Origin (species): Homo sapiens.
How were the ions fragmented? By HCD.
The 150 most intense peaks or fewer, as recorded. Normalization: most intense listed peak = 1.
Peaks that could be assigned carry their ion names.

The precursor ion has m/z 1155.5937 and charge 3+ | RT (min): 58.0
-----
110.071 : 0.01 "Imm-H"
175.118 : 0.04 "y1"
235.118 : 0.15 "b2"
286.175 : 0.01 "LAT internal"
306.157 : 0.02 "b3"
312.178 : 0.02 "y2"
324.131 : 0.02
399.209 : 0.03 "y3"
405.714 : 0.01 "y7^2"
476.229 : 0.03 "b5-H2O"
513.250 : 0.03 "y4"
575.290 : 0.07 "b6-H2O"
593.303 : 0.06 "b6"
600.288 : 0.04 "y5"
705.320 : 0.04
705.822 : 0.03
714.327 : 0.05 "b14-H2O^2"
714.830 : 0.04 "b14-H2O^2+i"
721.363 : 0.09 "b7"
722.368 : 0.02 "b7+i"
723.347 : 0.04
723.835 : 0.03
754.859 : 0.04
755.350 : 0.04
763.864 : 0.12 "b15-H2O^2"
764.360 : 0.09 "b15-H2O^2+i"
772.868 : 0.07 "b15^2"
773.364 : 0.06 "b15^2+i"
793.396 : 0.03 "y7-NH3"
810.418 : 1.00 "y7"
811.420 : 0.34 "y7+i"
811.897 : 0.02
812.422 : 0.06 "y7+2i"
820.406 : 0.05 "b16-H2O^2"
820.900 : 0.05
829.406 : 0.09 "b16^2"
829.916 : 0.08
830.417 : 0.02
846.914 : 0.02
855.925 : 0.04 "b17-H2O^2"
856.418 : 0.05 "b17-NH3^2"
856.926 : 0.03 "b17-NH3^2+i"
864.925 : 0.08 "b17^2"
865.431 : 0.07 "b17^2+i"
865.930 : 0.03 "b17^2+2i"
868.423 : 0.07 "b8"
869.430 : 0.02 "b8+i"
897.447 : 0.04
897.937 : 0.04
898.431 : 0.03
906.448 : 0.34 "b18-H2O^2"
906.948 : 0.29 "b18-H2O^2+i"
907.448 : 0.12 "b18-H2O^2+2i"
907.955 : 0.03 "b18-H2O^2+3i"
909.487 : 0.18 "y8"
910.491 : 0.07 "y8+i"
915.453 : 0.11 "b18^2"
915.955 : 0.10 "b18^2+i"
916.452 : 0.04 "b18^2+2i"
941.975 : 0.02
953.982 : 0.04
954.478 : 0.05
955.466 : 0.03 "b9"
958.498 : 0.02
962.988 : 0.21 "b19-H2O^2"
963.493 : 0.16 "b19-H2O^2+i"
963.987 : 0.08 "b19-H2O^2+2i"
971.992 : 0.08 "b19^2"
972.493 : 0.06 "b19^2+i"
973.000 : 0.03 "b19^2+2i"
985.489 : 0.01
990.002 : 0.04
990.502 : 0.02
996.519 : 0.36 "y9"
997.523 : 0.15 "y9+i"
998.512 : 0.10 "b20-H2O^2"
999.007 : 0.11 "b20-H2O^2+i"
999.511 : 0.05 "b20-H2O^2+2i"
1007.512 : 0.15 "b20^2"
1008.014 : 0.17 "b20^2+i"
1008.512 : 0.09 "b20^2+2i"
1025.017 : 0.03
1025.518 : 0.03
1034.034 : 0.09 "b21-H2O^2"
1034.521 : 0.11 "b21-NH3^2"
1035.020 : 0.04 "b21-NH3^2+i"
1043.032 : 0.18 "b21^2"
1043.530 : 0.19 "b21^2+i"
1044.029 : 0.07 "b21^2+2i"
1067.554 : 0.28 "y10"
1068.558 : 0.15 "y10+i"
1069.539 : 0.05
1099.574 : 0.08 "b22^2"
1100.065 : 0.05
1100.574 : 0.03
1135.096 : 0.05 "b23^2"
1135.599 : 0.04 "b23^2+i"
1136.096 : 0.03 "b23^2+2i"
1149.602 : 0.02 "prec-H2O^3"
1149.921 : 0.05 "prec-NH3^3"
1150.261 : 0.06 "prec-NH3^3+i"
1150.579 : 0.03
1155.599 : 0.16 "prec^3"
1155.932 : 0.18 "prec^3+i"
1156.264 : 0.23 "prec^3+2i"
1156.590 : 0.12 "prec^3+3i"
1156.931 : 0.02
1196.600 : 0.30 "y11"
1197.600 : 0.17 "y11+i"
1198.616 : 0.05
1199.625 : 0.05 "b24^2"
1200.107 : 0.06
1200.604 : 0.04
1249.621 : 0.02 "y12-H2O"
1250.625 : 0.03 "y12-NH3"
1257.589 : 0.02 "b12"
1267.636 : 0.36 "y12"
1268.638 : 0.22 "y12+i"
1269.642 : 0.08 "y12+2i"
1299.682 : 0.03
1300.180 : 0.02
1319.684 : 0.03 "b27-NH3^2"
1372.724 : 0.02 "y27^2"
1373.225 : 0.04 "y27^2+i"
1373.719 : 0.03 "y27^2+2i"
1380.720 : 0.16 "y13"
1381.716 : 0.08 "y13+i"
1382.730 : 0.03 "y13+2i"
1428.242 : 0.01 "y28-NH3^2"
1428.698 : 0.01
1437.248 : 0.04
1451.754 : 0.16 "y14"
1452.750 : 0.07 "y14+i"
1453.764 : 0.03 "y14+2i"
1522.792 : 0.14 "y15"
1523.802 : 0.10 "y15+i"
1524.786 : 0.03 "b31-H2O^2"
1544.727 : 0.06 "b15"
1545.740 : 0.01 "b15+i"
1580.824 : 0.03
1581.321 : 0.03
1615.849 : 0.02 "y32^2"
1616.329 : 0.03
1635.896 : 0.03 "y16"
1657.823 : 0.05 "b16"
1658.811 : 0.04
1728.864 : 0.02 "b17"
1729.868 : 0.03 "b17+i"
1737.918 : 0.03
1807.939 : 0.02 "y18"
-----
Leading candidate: PHASTVQFSNSTTSVLATLAALAEASVPLSNSHR, 99%
PTMs: none | Elemental formula: C149H242N44O51 | Error: -3.0 ppm | Bonds covered: 25 of 33 | Taxon: Homo sapiens | Neutral mass: 3463.759 Da | Order not fixed by the main ion series: P1-H2, S4-V6, N10-T12, T13-V15, P28-L29